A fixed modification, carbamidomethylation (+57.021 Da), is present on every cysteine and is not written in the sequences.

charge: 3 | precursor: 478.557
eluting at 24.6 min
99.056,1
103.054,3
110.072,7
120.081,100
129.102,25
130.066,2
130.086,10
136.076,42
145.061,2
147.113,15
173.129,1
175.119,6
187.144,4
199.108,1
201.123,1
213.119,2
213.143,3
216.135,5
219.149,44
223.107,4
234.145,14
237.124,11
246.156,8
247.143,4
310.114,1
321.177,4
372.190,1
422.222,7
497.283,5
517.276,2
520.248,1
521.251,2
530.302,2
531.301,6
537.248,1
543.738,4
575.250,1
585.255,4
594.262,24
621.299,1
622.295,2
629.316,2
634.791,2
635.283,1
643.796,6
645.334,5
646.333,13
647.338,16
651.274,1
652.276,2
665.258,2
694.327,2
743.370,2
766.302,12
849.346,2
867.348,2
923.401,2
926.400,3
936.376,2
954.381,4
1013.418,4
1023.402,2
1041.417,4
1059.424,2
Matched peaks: {"120.081": "imm F", "219.149": "a2", "136.076": "imm Y", "129.102": "y1-H2O", "594.262": "y10²⁺", "147.113": "y1", "234.145": "y2", "130.086": "y1-NH3", "422.222": "y4", "643.796": "y11²⁺", "216.135": "y2-H2O", "321.177": "y3", "247.143": "b2", "543.738": "y9²⁺", "585.255": "y10-H2O²⁺", "923.401": "y8", "634.791": "y11-H2O²⁺", "652.276": "y6", "537.248": "y5", "173.129": "VT-CO internal", "201.123": "VT internal"}
Candidates, best first:
- FVTYDRDDTSSK (99%)
Mods: none | Formula: C61H92N16O24 | Monoisotopic mass: 1432.6470 Da | Bonds covered: 10 of 11 | Stretches of unproven order: D5-R6

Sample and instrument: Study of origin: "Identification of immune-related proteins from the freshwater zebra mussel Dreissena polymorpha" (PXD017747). The sample was sourced from Dreissena polymorpha. The study looks for immune proteins of the zebra mussel Dreissena polymorpha by exposing pooled hemolymph ex vivo for 4 h to the protozoan Cryptosporidium parvum or to RNA poly I:C (a virus mimic), against unexposed controls. Hemocytes and plasma were analysed separately by label-free shotgun proteomics, with five replicates per condition and compartment. The protein sample was treated with trypsin for digestion. Instrument | Q Exactive HF.